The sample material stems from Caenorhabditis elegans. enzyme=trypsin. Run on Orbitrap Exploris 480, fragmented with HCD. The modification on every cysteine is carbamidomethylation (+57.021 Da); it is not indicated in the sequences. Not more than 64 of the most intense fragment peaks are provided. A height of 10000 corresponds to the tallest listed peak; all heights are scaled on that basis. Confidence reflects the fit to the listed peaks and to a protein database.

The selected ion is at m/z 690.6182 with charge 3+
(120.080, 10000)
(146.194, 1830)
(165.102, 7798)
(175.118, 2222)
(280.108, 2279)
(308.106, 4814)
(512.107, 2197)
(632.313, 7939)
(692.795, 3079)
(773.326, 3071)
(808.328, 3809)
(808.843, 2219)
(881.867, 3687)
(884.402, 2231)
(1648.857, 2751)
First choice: FCFACAQDWHDPLSCR
Confidence in the match: 90%
PTMs: only the fixed ones
Chemical formula: C89H124N26O26S3
Calculated mass: 2068.8342 Da
Error: -0.7 ppm
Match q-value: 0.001
Protein: RBR-type E3 ubiquitin transferase (ari-1.4, Q9NA31)
Position in protein: 238-253
Taxon: Caenorhabditis elegans
Order not shown by the fragments: F1-C2, A4-C5, A6-W9, H10-D11, P12-C15
Identified fragments:
- 120.080: imm. F
- 632.313: y5
- 308.106: b2
- 808.328: y13++
- 881.867: y14++
- 692.795: y11++
- 280.108: a2
- 884.402: y7
- 175.118: y1